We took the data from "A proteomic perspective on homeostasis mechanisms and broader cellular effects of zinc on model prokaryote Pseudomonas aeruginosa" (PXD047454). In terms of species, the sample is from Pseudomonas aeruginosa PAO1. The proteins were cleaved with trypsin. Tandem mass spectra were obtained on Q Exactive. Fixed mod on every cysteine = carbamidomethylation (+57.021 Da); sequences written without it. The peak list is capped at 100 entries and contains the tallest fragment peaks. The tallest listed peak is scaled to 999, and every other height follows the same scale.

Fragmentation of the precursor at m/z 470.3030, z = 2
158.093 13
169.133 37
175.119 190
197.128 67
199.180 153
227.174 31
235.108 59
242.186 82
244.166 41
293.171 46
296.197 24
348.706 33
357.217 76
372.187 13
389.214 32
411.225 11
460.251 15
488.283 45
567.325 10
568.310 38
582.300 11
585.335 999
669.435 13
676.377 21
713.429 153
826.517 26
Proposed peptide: LLKPVVDR [high, 99%]
Molecular formula: C43H78N12O11; Calculated monoisotopic mass: 938.5913 Da; Precursor error: +0.2 ppm; Explained intensity: 93%; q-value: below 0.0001; Measured neutral mass: 938.591 Da
Fragment assignments: 158.093 y1-17 | 169.133 internal PV-28 | 175.119 y1 | 197.128 internal PV | 199.180 a2 | 227.174 b2 | 242.186 internal LK | 293.171 y5^2+ | 296.197 internal PVV | 348.706 y6-17^2+ | 357.217 y6^2+ | 372.187 y3-17 | 389.214 y3 | 411.225 internal PVVD | 488.283 y4 | 567.325 y5-18 | 568.310 y5-17 | 585.335 y5 | 713.429 y6 | 826.517 y7